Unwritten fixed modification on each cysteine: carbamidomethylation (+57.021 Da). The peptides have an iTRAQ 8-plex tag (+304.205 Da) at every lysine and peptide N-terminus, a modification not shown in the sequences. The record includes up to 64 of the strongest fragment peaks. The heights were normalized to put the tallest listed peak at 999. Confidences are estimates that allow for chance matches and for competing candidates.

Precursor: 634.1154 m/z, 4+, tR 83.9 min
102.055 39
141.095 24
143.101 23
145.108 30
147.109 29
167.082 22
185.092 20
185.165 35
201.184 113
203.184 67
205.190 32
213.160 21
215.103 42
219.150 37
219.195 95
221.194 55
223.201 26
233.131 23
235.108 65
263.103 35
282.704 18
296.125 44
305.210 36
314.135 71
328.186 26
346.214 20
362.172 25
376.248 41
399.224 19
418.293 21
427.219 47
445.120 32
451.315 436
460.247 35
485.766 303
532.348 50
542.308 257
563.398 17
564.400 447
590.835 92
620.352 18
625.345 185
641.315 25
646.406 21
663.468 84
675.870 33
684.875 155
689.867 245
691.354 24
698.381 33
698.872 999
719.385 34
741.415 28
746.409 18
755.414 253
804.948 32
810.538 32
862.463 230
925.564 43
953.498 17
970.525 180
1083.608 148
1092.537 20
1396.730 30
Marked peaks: y1 +K = 451.315, y2 +L = 564.400, y2²⁺ = 282.704, y3 +V = 663.468, y4 +F = 810.538, y5 +D = 925.564, b1 +A = 376.248, b2 +R = 532.348, b6 = 970.525, b6²⁺ = 485.766, b7 +L = 1083.608, b7²⁺ = 542.308, b8²⁺ +P = 590.835, b10 +SE = 1396.730, b10²⁺ = 698.872, b11²⁺ +I = 755.414, b12²⁺ +V = 804.948, b13²⁺ +D = 862.463, b6-NH3 = 953.498, b9-H2O²⁺ = 625.345, b10-H2O²⁺ = 689.867, b11-H2O²⁺ = 746.409, int PS-H2O = 167.082, int PS = 185.092, int IV-CO = 185.165, int IV = 213.160, int VD = 215.103, int DF-CO = 235.108, int DF = 263.103, int PSE-H2O = 296.125, int PSE = 314.135, int IVD = 328.186, int VDF = 362.172, int LPSE = 427.219, int PSEIVD = 641.315, imm(E) = 102.055, cleaved tag = 305.210
Peptide matches:
- ARPPEDLPSEIVDFVLK | 0.99
Formula: C102[13C]14H189N27[15N]2O33
Calculated mass: 2532.4413 Da
Precursor mass error: -3.5 ppm
Intensity explained: 82%
Bonds covered: 12 of 16
Neutral mass: 2532.432 Da

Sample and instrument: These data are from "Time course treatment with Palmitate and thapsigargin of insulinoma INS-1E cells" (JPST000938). Material from Rattus rattus was analysed. Sample details: material: INS-1E insulinoma cells; strain: INS-1E. The sample was digested using trypsin. Instrument = LTQ Orbitrap Velos; fragmentation = HCD.